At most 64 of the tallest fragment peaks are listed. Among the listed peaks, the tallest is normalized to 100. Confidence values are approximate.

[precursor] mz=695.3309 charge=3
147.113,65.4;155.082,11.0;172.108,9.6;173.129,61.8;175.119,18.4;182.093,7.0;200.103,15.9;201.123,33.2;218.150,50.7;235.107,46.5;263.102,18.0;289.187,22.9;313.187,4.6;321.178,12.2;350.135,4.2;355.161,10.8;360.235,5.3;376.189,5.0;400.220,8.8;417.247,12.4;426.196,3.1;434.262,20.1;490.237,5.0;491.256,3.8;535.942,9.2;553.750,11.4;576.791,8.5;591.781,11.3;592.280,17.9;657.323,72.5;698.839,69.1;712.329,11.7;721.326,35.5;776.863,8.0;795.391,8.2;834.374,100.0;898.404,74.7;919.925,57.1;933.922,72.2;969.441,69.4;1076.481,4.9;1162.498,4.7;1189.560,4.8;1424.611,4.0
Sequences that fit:
#1 DFSESRNNRFSTPEQAAK - very likely
Modified residues: none; Elemental formula: C87H134N28O32; Error: -0.5 ppm; Share of listed intensity explained: 60%; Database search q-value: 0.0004; From protein: Heterogeneous nuclear ribonucleoprotein L (Hnrnpl, Q8R081); Position in protein: 473-490; Measured neutral mass: 2082.971 Da; Order taken from the database: D1-F2, E4-R9, F10-T12, P13-E14
Peak labels: 147.113 is y1, 218.150 is y2, 289.187 is y3, 417.247 is y4, 263.102 is b2, 350.135 is b3, 553.750 is b9^2, 721.326 is b12^2, 834.374 is b14^2, 898.404 is b15^2, 933.922 is b16^2, 969.441 is b17^2, 201.123 is y2-NH3, 400.220 is y4-NH3, 1424.611 is b12-NH3, 235.107 is a2, 172.108 is internal QA-CO, 200.103 is internal QA, 355.161 is internal PEQ, 426.196 is internal PEQA

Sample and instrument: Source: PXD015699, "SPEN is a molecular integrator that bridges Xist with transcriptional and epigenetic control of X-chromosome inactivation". Species of origin: Mus musculus. Recorded for this sample: material: nuclear extract; extract: GFP-trap immunoprecipitate. The peptides come from proteins digested with trypsin. Fragment spectra were generated by HCD and measured on Q Exactive HF-X.